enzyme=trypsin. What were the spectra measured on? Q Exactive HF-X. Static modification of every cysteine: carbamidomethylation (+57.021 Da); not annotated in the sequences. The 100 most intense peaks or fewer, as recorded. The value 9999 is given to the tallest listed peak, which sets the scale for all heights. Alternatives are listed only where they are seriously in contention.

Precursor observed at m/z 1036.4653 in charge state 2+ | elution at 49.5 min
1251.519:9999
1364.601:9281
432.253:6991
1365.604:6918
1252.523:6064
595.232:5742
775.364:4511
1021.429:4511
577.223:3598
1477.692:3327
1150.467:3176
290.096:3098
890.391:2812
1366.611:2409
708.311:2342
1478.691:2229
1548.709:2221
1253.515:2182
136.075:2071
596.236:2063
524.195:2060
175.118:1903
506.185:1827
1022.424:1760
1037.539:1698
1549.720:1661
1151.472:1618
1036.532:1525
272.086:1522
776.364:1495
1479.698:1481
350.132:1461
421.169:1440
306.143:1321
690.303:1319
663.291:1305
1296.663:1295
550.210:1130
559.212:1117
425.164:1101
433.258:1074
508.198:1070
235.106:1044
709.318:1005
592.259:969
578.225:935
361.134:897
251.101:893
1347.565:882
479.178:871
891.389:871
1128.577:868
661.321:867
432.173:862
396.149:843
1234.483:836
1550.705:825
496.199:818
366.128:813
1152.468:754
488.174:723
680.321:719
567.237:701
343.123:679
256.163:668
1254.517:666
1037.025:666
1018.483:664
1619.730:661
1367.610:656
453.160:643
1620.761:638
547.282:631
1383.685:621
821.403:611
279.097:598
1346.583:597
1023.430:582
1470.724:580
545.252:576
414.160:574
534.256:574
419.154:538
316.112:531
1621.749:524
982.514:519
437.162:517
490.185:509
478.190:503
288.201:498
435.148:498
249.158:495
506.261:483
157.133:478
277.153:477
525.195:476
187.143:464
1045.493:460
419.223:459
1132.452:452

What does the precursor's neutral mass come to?
2070.916 Da, from (m/z − 1.00728) × 2.

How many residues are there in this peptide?
19 residues in total.

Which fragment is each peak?
175.118: y1, 288.201: y2, 432.253: y4, 547.282: y5, 661.321: y6, 775.364: y7, 890.391: y8, 1021.429: y9, 1150.467: y10, 1251.519: y11, 1364.601: y12, 1477.692: y13, 1548.709: y14, 290.096: b3, 453.160: b4, 524.195: b5, 595.232: b6, 708.311: b7, 821.403: b8, 1132.452: y10-H2O, 1234.483: y11-NH3, 1346.583: y12-H2O, 1347.565: y12-NH3, 272.086: b3-H2O, 435.148: b4-H2O, 506.185: b5-H2O, 577.223: b6-H2O, 690.303: b7-H2O, 425.164: a4, 496.199: a5, 567.237: a6, 680.321: a7, 235.106: int(YA), 251.101: int(DY-CO), 256.163: int(AAI), 279.097: int(DY), 306.143: int(YAA), 350.132: int(DYA), 366.128: int(SDY), 419.223: int(YAAI), 421.169: int(DYAA), 437.162: int(SDYA), 136.075: immonium Y, 433.258: y4 13C, 525.195: b5 13C, 578.225: b6-H2O 13C, 596.236: b6 13C, 709.318: b7 13C, 776.364: y7 13C, 891.389: y8 13C, 1022.424: y9 13C, 1023.430: y9 13C2, 1151.472: y10 13C, 1152.468: y10 13C2, 1252.523: y11 13C, 1365.604: y12 13C, 1366.611: y12 13C2, 1367.610: y12 13C3, 1478.691: y13 13C, 1479.698: y13 13C2, 1549.720: y14 13C

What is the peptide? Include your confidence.
1. SSDYAAIITEMDNNDGSLR (prob. 99%)

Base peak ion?
The peak at m/z 1251.519 comes from y11, that is, the last 11 residues (TEMDNNDGSLR), charge 1+.

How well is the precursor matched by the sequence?
The theoretical m/z is 1036.4655, which gives an error of -0.2 ppm.